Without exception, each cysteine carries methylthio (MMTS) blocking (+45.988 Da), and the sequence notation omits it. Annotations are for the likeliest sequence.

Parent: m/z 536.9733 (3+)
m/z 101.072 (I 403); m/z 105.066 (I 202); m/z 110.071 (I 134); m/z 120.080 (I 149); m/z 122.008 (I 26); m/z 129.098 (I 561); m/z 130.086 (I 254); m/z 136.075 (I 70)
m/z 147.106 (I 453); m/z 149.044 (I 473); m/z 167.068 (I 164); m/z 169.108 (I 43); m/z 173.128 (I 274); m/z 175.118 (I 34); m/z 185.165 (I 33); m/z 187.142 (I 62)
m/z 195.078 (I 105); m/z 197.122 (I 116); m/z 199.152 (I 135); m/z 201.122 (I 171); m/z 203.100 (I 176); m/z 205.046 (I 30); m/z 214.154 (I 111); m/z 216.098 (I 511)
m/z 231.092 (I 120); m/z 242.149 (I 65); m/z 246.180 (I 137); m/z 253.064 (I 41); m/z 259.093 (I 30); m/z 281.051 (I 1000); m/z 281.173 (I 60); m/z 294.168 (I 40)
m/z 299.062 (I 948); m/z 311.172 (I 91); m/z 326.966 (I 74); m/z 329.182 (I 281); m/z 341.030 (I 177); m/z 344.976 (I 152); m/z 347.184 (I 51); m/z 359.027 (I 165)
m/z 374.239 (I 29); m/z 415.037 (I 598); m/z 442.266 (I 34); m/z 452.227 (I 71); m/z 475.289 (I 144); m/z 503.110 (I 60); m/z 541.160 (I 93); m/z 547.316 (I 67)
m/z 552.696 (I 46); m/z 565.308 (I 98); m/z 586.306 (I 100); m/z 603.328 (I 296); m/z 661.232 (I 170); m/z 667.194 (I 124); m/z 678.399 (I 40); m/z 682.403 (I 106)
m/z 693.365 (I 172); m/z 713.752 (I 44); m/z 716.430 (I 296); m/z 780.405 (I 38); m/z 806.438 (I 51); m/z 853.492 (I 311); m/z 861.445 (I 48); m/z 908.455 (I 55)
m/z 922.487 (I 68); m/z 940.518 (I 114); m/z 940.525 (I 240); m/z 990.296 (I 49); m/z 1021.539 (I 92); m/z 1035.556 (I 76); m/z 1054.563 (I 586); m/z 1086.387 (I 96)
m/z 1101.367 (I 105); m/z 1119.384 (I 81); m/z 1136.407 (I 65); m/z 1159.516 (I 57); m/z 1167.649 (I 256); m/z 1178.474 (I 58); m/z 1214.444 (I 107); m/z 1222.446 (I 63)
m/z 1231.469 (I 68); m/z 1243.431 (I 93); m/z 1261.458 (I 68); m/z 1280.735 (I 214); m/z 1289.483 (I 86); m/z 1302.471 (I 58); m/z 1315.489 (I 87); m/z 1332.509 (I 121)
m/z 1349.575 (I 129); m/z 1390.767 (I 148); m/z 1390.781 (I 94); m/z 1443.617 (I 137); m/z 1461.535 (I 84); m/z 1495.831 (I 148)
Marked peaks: 1054.56 = y9, 101.07 = immonium Q, 853.49 = y7, 716.43 = y6, 329.18 = b3, 173.13 = a2, 1167.65 = y10, 130.09 = y1-NH3, 1280.74 = y11, 201.12 = b2, 1495.83 = y13, 475.29 = y4, 246.18 = y2, 110.07 = immonium H, 940.52 = y8, 1390.78 = y12-H2O, 311.17 = b3-H2O, 452.23 = internal LNSH, 442.27 = b4, 374.24 = y3
Ranked matches: {"ISQLLNSHIQTQVK": "confident"}
Modified residues: none
Calculated mass: 1607.8995 Da
Mass error: -0.9 ppm
Cleavages seen: 11 of 13
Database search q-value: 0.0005
Protein: Vitellogenin (EOD39_12989, A0A662YPP2)
Position in protein: 827-840
Precursor neutral mass: 1607.898 Da
Peptide ends: one end was not made by the enzyme

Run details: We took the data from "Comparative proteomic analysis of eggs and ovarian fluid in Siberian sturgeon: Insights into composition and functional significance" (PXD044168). Sample from Acipenser baerii. Comparative proteomic study of eggs and ovarian fluid collected from the same five hormonally stimulated Siberian sturgeon females in the spawning season. The aim was to characterise the protein composition of both materials and identify differentially abundant proteins and their functions. Enzyme: trypsin. Data were collected on Orbitrap Exploris 480.